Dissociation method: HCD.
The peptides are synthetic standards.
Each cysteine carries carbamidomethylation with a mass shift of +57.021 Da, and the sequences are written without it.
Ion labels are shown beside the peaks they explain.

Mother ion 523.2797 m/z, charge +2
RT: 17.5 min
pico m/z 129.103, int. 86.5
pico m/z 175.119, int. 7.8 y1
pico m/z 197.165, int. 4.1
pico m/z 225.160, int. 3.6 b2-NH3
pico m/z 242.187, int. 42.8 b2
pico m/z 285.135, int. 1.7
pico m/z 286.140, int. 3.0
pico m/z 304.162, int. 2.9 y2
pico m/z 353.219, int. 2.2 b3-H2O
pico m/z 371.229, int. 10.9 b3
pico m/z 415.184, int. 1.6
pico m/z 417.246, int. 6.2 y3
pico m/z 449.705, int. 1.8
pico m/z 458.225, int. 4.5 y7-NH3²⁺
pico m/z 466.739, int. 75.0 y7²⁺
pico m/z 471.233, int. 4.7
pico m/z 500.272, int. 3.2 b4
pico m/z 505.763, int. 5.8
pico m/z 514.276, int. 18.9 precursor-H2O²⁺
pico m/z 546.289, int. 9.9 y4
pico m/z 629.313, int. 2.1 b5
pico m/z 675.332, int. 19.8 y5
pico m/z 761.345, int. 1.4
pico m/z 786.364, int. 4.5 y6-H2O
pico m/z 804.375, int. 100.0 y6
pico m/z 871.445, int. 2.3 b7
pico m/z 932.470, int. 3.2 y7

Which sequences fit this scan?
LKEEELER, probability 99%

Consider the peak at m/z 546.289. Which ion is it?
The m/z 546.289 peak is y4, meaning the last 4 residues (ELER), charge 1+.

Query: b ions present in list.
b2, b3, b4, b5 and b7.

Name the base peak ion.
The signal at m/z 804.375 is annotated y6: the last 6 residues (EEELER), charge 1+.

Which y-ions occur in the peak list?
y1, y2, y3, y4, y5, y6 and y7.